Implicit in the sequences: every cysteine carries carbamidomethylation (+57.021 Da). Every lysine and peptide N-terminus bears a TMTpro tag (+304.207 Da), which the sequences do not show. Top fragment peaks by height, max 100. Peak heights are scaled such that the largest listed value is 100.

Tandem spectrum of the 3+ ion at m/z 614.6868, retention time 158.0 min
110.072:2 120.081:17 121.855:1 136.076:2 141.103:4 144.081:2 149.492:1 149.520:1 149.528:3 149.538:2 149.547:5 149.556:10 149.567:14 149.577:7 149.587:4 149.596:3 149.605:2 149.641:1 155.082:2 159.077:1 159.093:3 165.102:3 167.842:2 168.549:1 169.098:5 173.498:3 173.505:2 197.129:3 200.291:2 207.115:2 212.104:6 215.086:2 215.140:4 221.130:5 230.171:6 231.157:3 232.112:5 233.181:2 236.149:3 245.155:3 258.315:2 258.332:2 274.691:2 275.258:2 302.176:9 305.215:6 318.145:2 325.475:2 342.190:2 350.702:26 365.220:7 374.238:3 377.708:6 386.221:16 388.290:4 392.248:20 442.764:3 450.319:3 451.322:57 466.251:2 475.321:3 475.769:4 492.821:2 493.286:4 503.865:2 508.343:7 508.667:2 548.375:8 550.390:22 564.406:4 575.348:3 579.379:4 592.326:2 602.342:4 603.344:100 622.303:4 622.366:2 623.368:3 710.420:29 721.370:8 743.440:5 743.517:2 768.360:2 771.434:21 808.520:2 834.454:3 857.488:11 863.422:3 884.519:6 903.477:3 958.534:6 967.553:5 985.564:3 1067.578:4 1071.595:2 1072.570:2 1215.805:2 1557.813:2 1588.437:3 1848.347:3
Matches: {"SPNPALTFCVK": 0.99}
PTMs: only the fixed ones
Chemical formula: C71[13C]14H138N16[15N]4O22S
Theoretical neutral mass: 1841.0366 Da
Precursor mass error: +1.0 ppm
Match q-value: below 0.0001
Protein match: Pleckstrin homology-like domain family B member 1 (Phldb1, Q6PDH0)
Species: Mus musculus
Neutral mass: 1841.039 Da
Matched peaks:
- 451.322: y1
- 550.390: y2
- 710.420: y3
- 857.488: y4
- 958.534: y5
- 392.248: b1
- 603.344: b3
- 771.434: b5
- 884.519: b6
- 985.564: b7
- 967.553: b7-H2O
- 575.348: a3
- 743.440: a5
- 141.103: internal-PA-CO
- 169.098: internal-PA
- 197.129: internal-LT-H2O
- 212.104: internal-PN
- 215.140: internal-LT
- 120.081: imm. F
- 305.215: whole tag

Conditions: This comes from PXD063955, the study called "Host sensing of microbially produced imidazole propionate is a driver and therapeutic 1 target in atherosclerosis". Species of origin: Mus musculus. Proteins were cut into peptides with trypsin. Fragmentation was carried out by HCD, with Orbitrap Fusion as the instrument.